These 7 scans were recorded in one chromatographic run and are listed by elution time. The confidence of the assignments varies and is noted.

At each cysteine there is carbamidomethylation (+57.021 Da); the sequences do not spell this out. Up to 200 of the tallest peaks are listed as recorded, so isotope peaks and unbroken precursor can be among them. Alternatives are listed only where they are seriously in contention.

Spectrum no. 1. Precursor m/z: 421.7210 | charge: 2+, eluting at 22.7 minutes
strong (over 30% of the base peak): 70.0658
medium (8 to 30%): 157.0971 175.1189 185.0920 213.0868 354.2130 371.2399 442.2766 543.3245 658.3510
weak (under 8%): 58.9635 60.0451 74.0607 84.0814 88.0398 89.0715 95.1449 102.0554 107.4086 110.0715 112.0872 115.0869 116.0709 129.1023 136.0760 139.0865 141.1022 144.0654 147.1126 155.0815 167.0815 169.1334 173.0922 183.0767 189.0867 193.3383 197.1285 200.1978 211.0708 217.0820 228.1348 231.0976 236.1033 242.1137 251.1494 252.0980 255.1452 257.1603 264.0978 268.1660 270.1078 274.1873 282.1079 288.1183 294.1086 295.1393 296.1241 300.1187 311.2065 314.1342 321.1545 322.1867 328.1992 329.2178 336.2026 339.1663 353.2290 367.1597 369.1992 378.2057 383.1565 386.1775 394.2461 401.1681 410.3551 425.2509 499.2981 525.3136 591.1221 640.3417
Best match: SPDTAPVR
Assignment confidence: 99%
Bond coverage: 7 of 7
Measured neutral mass: 841.427 Da
Ions assigned: 60.0451 is a(1); 70.0658 is imm(P); 74.0607 is imm(T); 88.0398 is imm(D); 112.0872 is imm(R-NH3); 155.0815 is int. TA-H2O; 157.0971 is a(2); 167.0815 is b(2)-H2O; 169.1334 is int. PV-CO; 173.0922 is int. TA; 175.1189 is y(1); 185.0920 is b(2); 189.0867 is int. DT-CO; 197.1285 is int. PV; 213.0868 is int. PD; 217.0820 is int. DT; 257.1603 is y(2)-NH3; 268.1660 is int. APV; 270.1078 is int. DTA-H2O; 274.1873 is y(2); 282.1079 is b(3)-H2O; 288.1183 is int. DTA; 296.1241 is int. PDT-H2O; 300.1187 is b(3); 314.1342 is int. PDT; 353.2290 is y(3)-H2O; 354.2130 is y(3)-NH3; 369.1992 is y(7)-H2O²⁺; 371.2399 is y(3); 378.2057 is y(7)²⁺; 383.1565 is b(4)-H2O; 401.1681 is b(4); 425.2509 is y(4)-NH3; 442.2766 is y(4); 525.3136 is y(5)-H2O; 543.3245 is y(5); 640.3417 is y(6)-H2O; 658.3510 is y(6)

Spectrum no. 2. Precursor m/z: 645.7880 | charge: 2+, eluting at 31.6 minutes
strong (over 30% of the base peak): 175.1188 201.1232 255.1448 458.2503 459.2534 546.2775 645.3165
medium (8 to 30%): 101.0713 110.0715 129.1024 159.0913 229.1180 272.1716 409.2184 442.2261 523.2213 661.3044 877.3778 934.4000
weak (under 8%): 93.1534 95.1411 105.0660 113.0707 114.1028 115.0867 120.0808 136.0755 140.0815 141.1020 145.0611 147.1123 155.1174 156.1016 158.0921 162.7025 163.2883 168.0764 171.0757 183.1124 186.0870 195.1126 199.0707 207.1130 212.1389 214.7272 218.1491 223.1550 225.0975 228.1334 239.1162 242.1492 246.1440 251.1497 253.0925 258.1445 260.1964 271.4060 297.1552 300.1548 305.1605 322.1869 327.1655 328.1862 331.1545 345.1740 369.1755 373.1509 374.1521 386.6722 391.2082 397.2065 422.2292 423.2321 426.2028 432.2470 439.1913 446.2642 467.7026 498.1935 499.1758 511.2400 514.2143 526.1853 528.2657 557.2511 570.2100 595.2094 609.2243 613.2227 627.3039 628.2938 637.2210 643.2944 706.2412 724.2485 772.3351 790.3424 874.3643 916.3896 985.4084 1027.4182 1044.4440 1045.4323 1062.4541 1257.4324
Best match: DLQGSEDHSFR
Assignment confidence: 99%
Bond coverage: 9 of 10
Measured neutral mass: 1289.561 Da
Ions assigned: 101.0713 is imm(Q); 110.0715 is imm(H); 120.0808 is imm(F); 145.0611 is int. GS; 158.0921 is y(1)-NH3; 175.1188 is y(1); 186.0870 is int. QG; 201.1232 is a(2); 225.0975 is int. HS; 229.1180 is b(2); 242.1492 is int. LQ; 253.0925 is int. DH; 305.1605 is y(2)-NH3; 322.1869 is y(2); 331.1545 is y(5)²⁺; 386.6722 is y(6)-H2O²⁺; 391.2082 is y(3)-H2O; 409.2184 is y(3); 439.1913 is y(7)²⁺; 467.7026 is y(8)²⁺; 523.2213 is y(9)-NH3²⁺; 528.2657 is y(4)-H2O; 546.2775 is y(4); 643.2944 is y(5)-H2O; 661.3044 is y(5); 772.3351 is y(6)-H2O; 790.3424 is y(6); 877.3778 is y(7); 916.3896 is y(8)-H2O; 934.4000 is y(8); 1044.4440 is y(9)-H2O; 1045.4323 is y(9)-NH3; 1062.4541 is y(9)

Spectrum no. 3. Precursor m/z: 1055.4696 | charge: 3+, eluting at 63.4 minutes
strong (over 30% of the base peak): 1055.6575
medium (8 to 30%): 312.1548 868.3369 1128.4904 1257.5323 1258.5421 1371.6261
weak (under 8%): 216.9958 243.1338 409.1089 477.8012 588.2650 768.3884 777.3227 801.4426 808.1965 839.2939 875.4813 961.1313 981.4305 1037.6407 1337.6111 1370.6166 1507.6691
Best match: LEPVDFEKDDDTNHHIEFITACSNCR selected as M+2
Assignment confidence: 90%
Bond coverage: 7 of 25
Measured neutral mass: 3163.387 Da (M+2 peak)
Ions assigned: 243.1338 is b(2); 312.1548 is int. PVD; 588.2650 is int. PVDFE; 868.3369 is y(7); 981.4305 is y(8); 1128.4904 is y(9); 1257.5323 is y(10); 1258.5421 is y(10)+i; 1370.6166 is y(11); 1371.6261 is y(11)+i; 1507.6691 is y(12)

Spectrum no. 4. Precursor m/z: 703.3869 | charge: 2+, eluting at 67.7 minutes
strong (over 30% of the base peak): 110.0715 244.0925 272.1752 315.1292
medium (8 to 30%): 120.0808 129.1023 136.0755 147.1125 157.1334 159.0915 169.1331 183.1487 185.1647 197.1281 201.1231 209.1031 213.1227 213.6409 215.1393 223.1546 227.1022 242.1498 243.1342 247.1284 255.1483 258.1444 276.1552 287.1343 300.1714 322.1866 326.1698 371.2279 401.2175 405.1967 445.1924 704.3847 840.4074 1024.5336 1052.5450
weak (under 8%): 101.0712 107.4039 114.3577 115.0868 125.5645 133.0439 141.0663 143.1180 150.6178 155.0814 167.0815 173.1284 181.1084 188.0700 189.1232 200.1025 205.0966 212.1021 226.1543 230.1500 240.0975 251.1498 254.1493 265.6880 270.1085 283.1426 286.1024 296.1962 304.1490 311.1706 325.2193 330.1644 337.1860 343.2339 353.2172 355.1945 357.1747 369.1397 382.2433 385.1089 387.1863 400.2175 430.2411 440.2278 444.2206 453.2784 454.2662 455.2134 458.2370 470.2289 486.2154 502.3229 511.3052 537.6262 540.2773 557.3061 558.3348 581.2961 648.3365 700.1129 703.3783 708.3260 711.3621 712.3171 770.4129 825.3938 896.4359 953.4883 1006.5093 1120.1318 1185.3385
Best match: KPEVEQELAHIL
Assignment confidence: 80%
Alternative assignments: none of these, probability 20%
Measured neutral mass: 1404.759 Da
Ions assigned: 101.0712 is imm(Q); 110.0715 is imm(H); 226.1543 is b(2); 337.1860 is b(3)-H2O; 355.1945 is b(3); 382.2433 is y(3); 453.2784 is y(4); 454.2662 is b(4); 581.2961 is b(10)²⁺; 711.3621 is b(6); 840.4074 is b(7); 953.4883 is b(8); 1006.5093 is b(9)-H2O; 1024.5336 is b(9)

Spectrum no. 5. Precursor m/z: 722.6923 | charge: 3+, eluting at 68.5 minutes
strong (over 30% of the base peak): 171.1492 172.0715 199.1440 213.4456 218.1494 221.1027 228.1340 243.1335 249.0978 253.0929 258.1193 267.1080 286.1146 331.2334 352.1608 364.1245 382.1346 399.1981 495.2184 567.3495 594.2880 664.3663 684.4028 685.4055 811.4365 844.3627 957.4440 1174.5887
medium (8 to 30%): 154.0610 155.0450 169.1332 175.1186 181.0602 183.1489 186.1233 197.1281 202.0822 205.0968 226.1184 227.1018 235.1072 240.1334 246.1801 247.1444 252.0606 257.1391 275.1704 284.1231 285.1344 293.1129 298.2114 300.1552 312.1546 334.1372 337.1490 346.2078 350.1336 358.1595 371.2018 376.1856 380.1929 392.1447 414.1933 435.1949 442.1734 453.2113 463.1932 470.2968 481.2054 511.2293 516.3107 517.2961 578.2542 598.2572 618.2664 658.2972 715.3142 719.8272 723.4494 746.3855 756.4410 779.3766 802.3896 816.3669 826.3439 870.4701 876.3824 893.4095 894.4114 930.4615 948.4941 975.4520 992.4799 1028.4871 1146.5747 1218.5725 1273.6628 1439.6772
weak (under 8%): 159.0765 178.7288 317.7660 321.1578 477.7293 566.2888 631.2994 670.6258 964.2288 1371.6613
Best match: NGNIIEHDVPEHFFGELAK
Assignment confidence: 99%
Bond coverage: 11 of 18
Measured neutral mass: 2165.055 Da
Ions assigned: 154.0610 is b(2)-H2O; 155.0450 is b(2)-NH3; 172.0715 is b(2); 218.1494 is y(2); 258.1193 is a(3); 286.1146 is b(3); 300.1552 is int. GEL; 312.1546 is int. DVP; 331.2334 is y(3); 334.1372 is int. FGE; 352.1608 is int. HDV; 364.1245 is int. EHD-H2O; 371.2018 is a(4); 380.1929 is int. IEH; 382.1346 is int. EHD; 399.1981 is b(4); 481.2054 is int. EHDV; 495.2184 is int. IEHD; 511.2293 is int. PEHF; 517.2961 is y(5); 658.2972 is int. PEHFF; 664.3663 is y(6); 715.3142 is int. PEHFFG; 811.4365 is y(7); 876.3824 is b(8)-NH3; 893.4095 is b(8); 948.4941 is y(8); 975.4520 is b(9)-NH3; 992.4799 is b(9); 1174.5887 is y(10); 1218.5725 is b(11); 1273.6628 is y(11); 1371.6613 is y(12)-NH3

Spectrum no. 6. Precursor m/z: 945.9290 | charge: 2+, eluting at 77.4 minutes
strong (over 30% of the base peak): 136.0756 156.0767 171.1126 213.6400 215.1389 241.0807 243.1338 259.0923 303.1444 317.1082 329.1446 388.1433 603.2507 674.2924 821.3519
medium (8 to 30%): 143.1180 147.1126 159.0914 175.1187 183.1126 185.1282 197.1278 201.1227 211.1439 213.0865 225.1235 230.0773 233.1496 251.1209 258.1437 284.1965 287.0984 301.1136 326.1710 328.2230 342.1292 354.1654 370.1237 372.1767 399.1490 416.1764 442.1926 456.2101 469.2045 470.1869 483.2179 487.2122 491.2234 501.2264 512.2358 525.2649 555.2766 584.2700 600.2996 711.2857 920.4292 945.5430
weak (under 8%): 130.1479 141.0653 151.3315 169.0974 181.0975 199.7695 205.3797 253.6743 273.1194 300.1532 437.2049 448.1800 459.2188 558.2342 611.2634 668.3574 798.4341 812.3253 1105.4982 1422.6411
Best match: IEEELGDNAVFAGENFH
Assignment confidence: 99%
Bond coverage: 10 of 16
Measured neutral mass: 1889.843 Da
Ions assigned: 156.0767 is y(1); 215.1389 is a(2); 225.1235 is b(2)-H2O; 243.1338 is b(2); 287.0984 is int. GDN; 300.1532 is int. ELG; 301.1136 is int. DNA; 303.1444 is y(2); 354.1654 is b(3)-H2O; 372.1767 is b(3); 448.1800 is int. GENF; 483.2179 is b(4)-H2O; 501.2264 is b(4); 603.2507 is y(5); 674.2924 is y(6); 821.3519 is y(7); 920.4292 is y(8); 1105.4982 is y(10)

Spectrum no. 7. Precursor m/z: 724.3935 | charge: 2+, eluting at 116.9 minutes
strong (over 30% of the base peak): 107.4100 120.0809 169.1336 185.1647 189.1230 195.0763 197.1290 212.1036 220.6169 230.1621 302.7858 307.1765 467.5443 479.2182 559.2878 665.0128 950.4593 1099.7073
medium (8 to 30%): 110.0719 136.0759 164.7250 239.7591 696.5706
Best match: NPLFSYVEPVLVA
Assignment confidence: 85%
Alternative assignments: none of these, probability 15%
Bond coverage: 4 of 12
Measured neutral mass: 1446.772 Da
Ions assigned: 120.0809 is imm(F); 136.0759 is imm(Y); 189.1230 is y(2); 195.0763 is b(2)-NH3; 212.1036 is b(2); 307.1765 is b(3)-H2O; 559.2878 is b(5); 950.4593 is b(8)

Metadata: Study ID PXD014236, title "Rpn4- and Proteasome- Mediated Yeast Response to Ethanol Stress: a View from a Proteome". Species sampled: Saccharomyces cerevisiae. The sample: medium: YPD. Protease: trypsin. For these measurements the instrument was Q Exactive HF.